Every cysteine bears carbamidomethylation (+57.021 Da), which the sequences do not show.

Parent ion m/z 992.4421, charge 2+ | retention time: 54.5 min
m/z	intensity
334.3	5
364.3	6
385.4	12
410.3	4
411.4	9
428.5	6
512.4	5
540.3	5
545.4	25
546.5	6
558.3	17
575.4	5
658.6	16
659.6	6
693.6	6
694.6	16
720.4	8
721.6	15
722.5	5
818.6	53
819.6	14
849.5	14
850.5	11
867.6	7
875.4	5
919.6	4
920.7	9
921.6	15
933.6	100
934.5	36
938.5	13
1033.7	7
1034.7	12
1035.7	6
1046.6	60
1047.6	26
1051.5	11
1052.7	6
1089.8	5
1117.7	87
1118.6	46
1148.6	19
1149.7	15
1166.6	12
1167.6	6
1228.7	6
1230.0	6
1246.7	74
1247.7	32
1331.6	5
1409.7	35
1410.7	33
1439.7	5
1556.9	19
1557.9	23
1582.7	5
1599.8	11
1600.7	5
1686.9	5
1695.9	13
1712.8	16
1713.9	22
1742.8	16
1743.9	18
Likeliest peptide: QLGEFYEALDCLCIPR 99%
Theoretical neutral mass: 1982.9230 Da; Share of listed intensity explained: 88%; Backbone bonds with an ion: 12 of 15; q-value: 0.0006; From protein: Alpha-1-acid glycoprotein 2 (ORM2, P19652); Position in protein: 155-170; Species: Homo sapiens; Observed mass: 1982.870 Da
Fragment matches: y3 385.4 | y4 545.4 | y5 658.6 | y6 818.6 | y7 933.6 | y8 1046.6 | y9 1117.7 | y10 1246.7 | y11 1409.7 | y12 1556.9 | y14 1742.8 | b4 428.5 | b5 575.4 | b7 867.6 | b8 938.5 | b9 1051.5 | b10 1166.6 | b12 1439.7 | b13 1599.8 | b14 1712.8 | y10-18 1228.7 | y15-18^2 919.6 | b4-18 410.3 | b4-17 411.4 | b5-17 558.3 | b6-18 720.4 | b6-17 721.6 | b7-18 849.5 | b8-18 920.7 | b8-17 921.6 | b9-18 1033.7 | b9-17 1034.7 | b10-18 1148.6 | b13-17 1582.7 | b14-17 1695.9 | y4 M+1 546.5 | y5 M+1 659.6 | b6-17 M+1 722.5 | y6 M+1 819.6 | y7 M+1 934.5 | b9-17 M+1 1035.7 | y8 M+1 1047.6 | b9 M+1 1052.7 | y9 M+1 1118.6 | b10 M+1 1167.6 | y10 M+1 1247.7 | y11 M+1 1410.7 | b13 M+1 1600.7 | y14 M+1 1743.9

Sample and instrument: The origin of the sample is Homo sapiens. The protein sample was treated with trypsin for digestion. Data were collected with CID fragmentation on LTQ Orbitrap. The fragment scans are low resolution (about ±0.5 m/z).